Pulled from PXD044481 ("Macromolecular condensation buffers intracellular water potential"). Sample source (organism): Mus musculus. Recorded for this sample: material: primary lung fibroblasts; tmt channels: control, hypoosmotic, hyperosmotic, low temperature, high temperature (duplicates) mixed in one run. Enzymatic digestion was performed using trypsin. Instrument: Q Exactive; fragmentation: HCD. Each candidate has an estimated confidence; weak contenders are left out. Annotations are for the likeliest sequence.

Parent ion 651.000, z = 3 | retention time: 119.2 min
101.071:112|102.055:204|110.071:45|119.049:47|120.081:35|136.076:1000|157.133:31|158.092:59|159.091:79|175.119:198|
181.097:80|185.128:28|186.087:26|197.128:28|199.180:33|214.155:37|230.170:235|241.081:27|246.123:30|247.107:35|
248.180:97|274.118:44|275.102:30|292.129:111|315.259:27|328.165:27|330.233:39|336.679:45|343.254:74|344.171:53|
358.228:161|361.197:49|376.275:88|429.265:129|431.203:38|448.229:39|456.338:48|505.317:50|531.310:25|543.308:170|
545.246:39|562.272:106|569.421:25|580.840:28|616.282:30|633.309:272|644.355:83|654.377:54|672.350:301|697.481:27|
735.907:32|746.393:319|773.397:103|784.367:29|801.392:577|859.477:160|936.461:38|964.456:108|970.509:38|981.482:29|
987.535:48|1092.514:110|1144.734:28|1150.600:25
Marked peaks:
136.076	Y immonium
801.392	b5
746.393	y6
672.350	b4
633.309	y5
230.170	tag ion
102.055	E immonium
175.119	y1
543.308	b3
358.228	b1
859.477	y7
429.265	b2
101.071	Q immonium
292.129	internal YQ
1092.514	b7
964.456	b6
562.272	y4
773.397	a5
644.355	a4
159.091	W immonium
158.092	y1-NH3
344.171	y2-NH3
361.197	y2
987.535	y8
274.118	internal SW
448.229	y3
330.233	a1
545.246	y4-NH3
936.461	a6
431.203	y3-NH3
970.509	y8-NH3
157.133	internal LA-CO
246.123	internal SW-CO
616.282	y5-NH3
784.367	b5-NH3
185.128	internal LA
186.087	internal AN
1150.600	y9
ID: [TMT6plex]-QANEEYQILANSWR
Reliability: 99%
Close rivals: nothing close
Modifications: a TMT 6/10/11-plex tag on the N-terminus | Elemental formula: C83[13C]4H132N23[15N]O27 | Matched intensity: 83% | Backbone bonds with an ion: 13 of 13 | From protein: Dolichyl-diphosphooligosaccharide--protein glycosyltransferase subunit TUSC3 (Tusc3, Q8BTV1) | Species: Mus musculus | Residues whose order the peaks leave open: none